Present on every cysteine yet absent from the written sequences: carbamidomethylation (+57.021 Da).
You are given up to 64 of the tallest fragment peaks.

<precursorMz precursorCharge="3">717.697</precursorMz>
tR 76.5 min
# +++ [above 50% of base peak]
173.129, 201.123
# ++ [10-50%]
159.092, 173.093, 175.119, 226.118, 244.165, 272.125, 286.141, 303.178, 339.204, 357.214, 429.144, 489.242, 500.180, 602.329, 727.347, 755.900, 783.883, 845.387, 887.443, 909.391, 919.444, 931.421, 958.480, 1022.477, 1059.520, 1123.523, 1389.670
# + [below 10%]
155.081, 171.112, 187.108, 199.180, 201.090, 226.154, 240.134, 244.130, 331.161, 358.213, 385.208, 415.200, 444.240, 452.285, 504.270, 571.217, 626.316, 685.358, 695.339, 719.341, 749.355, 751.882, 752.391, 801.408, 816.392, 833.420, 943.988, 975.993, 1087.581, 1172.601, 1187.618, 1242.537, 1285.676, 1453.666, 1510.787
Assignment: SLLGDVLSDKTLCM(ox)IGEQR
Chance of being right: 99%
Modified residues: oxidation on M14; Elemental formula: C89H155N25O32S2; Bond coverage: 14 of 18; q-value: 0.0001; From protein: Maltase (DPMN_083432, A0A9D3Y8W0); Position in protein: 2431-2449; Precursor neutral mass: 2150.069 Da; Residues whose order the peaks leave open: S1-L2, G4-D5, S8-D9, G16-E17
Fragment matches: 173.129: a2 | 201.123: b2 | 1059.520: y9-CH4SO | 286.141: internal-LGD | 489.242: y4 | 303.178: y2 | 783.883: y13^2 | 272.125: internal-GDV | 175.119: y1 | 909.391: y7 | 919.444: y16^2 | 958.480: y8-CH4SO | 1123.523: y9 | 727.347: y12^2 | 887.443: y16-CH4SO^2 | 1022.477: y8 | 602.329: y5 | 385.208: internal-LGDV | 943.988: y17-CH4SO^2 | 685.358: y6-CH4SO | 1453.666: y12 | 975.993: y17^2 | 751.882: y13-CH4SO^2 | 1187.618: y10-CH4SO | 833.420: y14^2 | 695.339: y12-CH4SO^2 | 749.355: y6 | 626.316: y10^2 | 331.161: internal-SDK

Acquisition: Origin (species): Dreissena polymorpha. Peptides were produced with trypsin as the protease. Instrument of acquisition: Q Exactive HF.